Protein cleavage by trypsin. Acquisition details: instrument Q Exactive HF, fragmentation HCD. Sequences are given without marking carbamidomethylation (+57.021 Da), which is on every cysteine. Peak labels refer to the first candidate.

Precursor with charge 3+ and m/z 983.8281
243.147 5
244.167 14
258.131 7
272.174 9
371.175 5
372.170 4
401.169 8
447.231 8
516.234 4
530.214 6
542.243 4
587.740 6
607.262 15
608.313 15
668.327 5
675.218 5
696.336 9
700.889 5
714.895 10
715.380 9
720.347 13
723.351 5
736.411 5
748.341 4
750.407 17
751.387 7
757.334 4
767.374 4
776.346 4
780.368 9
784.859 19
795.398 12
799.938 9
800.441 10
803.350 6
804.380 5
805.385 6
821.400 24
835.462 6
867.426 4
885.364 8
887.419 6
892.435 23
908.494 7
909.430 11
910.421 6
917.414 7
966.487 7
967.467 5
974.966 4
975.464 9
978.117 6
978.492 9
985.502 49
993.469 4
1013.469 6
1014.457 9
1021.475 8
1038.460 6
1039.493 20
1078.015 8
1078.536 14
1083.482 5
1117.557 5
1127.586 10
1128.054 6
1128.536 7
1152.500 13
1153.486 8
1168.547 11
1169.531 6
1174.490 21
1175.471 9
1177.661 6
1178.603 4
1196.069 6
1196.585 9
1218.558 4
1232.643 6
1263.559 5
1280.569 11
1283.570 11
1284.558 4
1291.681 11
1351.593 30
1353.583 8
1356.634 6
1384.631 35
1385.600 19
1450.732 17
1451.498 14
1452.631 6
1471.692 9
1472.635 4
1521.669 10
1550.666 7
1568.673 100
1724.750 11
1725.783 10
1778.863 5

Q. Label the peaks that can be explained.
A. 608.31 is y5; 723.35 is y6 +D; 780.37 is y7 +G; 1038.46 is y9 +EE; 1152.50 is y10 +N; 1280.57 is y11 +Q; 1351.59 is y12 +A; 1521.67 is y14 +AV; 1021.48 is y19++; 1078.02 is y20++ +L; 1127.59 is y21++ +V; 696.34 is b7; 795.40 is b8 +V; 908.49 is b9 +L; 1177.66 is b12 +GLV; 1291.68 is b13 +N; 714.90 is b14++ +H; 750.41 is b15++ +A; 799.94 is b16++ +V; 835.46 is b17++ +A; 800.44 is b16++ 13C

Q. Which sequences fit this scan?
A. LSGTEAHVLGLVNHAVAQNEEGDAAYQR
Confidence in the match: high, 99%
Alternatives: none

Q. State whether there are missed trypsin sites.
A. No missed sites.

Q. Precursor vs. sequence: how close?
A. By calculation the m/z is 983.8198, which means an error of +8.4 ppm.

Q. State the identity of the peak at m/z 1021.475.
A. m/z 1021.475 is labelled y19++, which refers to the last 19 residues (GLVNHAVAQNEEGDAAYQR), charge 2+.

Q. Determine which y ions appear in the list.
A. y5, y6, y7, y9, y10, y11, y12, y14, y19, y20 and y21.